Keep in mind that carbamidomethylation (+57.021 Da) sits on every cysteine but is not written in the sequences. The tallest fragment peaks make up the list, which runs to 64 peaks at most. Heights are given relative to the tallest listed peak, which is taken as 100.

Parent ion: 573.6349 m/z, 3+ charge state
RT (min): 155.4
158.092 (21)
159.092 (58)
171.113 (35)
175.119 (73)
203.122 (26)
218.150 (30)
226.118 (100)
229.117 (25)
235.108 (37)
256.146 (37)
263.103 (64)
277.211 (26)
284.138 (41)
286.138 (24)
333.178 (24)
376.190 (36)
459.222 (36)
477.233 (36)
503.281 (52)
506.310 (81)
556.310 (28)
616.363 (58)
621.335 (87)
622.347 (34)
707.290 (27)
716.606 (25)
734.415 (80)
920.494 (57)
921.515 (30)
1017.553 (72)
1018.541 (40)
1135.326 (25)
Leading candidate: FDLTPQPWIDFIAR
Estimated probability: 99%
Mods: none
Elemental formula: C83H119N19O21
Share of listed intensity explained: 66%
Precursor neutral mass: 1717.883 Da
Stretches of unproven order: F1-D2, P5-Q6, F11-A13
What each peak is:
y1-NH3+ 158.09
W immonium 159.09
y1+ 175.12
int. PQ 226.12
int. DL 229.12
a2+ 235.11
int. PW-CO 256.15
b2+ 263.10
int. PW 284.14
b3+ 376.19
b4-H2O+ 459.22
b4+ 477.23
y4+ 506.31
y5+ 621.34
y6+ 734.42
y7+ 920.49
y8+ 1017.55

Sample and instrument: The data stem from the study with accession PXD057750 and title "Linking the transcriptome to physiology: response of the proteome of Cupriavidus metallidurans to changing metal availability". The sample was taken from Cupriavidus metallidurans CH34. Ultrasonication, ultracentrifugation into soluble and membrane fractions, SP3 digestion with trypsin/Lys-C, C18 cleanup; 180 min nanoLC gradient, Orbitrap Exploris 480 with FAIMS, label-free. Sample conditions: medium: Tris-buffered mineral salt medium with sodium gluconate. Digestion: trypsin. Instrument = Orbitrap Exploris 480; fragmentation = HCD.